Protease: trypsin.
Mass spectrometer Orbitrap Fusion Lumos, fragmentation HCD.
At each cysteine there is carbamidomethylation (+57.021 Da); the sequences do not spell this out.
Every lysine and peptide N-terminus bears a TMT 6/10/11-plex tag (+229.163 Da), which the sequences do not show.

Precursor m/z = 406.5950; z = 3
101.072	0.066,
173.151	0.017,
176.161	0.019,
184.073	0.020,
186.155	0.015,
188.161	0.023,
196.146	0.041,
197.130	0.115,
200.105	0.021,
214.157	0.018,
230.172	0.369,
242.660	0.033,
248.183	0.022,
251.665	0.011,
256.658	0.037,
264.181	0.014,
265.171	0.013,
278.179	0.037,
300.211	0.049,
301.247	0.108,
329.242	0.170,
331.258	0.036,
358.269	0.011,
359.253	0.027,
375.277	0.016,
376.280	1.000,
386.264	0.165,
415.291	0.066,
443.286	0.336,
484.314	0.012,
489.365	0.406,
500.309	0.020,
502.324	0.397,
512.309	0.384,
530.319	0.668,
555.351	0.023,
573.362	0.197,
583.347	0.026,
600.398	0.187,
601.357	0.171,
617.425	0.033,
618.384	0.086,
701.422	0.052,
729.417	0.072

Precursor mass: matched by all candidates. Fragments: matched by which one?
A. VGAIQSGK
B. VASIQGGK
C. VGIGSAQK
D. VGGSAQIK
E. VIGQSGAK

VGGSAQIK (D). Matched b and y ions by option: 3 for A, 4 for B, 3 for C, 9 for D and 2 for E.

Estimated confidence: very high
Assignments:
  376.280 y1
  489.365 y2
  617.425 y3
  278.179 y6(3+)
  329.242 b1
  386.264 b2
  443.286 b3
  530.319 b4
  601.357 b5
  729.417 b6
  359.253 y1-NH3
  600.398 y3-NH3
  512.309 b4-H2O
  583.347 b5-H2O
  301.247 a1
  358.269 a2
  415.291 a3
  502.324 a4
  573.362 a5
  701.422 a6
  200.105 int(AQ)
  101.072 imm(Q)
  230.172 whole tag